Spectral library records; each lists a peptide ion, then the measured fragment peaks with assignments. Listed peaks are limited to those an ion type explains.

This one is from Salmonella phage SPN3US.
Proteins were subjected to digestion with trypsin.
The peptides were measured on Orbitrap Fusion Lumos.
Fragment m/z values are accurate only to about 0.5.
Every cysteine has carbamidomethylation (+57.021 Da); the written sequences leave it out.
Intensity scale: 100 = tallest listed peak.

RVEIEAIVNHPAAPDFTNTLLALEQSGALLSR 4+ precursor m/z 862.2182
<peaks>
  (120.07, 32) immonium F
  (157.14, 13) y1-H2O
  (175.20, 19) y1
  (262.15, 37) y2
  (375.26, 30) y3
  (488.33, 22) y4
  (559.29, 19) y5
  (616.32, 48) y6
  (617.25, 21) y6 13C
  (665.37, 13) b12 2+
  (692.90, 100) b19 3+
  (700.99, 72) b13 2+
  (703.37, 55) y7
  (704.38, 20) y7 13C
  (806.93, 47) b15 2+
  (814.40, 16) y8-NH3
  (831.42, 50) y8
  (832.46, 17) y8 13C
  (880.59, 62) b16 2+
  (922.15, 38) b17-H2O 2+
  (930.97, 36) b17 2+
  (960.49, 72) y9
  (961.36, 29) y9 13C
  (988.11, 42) b18 2+
  (1024.57, 19) b9
  (1038.67, 41) b19 2+
  (1073.53, 42) y10
  (1074.53, 18) y10 13C
  (1095.30, 34) b20 2+
  (1144.52, 39) y11
  (1145.49, 15) y11 13C
  (1161.62, 19) b10
  (1257.59, 21) y12
</peaks>
Certainty: 0.99

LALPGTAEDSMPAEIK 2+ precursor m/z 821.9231
<peaks>
  (129.12, 55) y1-H2O
  (147.13, 39) y1
  (157.15, 46) a2
  (185.12, 90) b2
  (242.17, 18) y2-H2O
  (260.19, 42) y2
  (298.15, 48) b3
  (389.30, 18) y3
  (557.30, 100) y5
  (673.37, 64) y13 2+
  (688.39, 19) y6
  (775.35, 32) y7
  (890.35, 27) y8
  (1019.47, 31) y9
  (1090.41, 17) y10
</peaks>
Certainty: 0.99

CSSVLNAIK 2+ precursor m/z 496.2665
<peaks>
  (147.22, 59) y1
  (220.13, 78) a2
  (260.22, 27) y2
  (331.29, 29) y3
  (335.05, 26) b3
  (445.29, 46) y4
  (487.30, 25) p-H2O 2+
  (558.31, 85) y5
  (657.37, 37) y6
  (744.38, 100) y7
  (831.41, 52) y8
</peaks>
Certainty: 0.99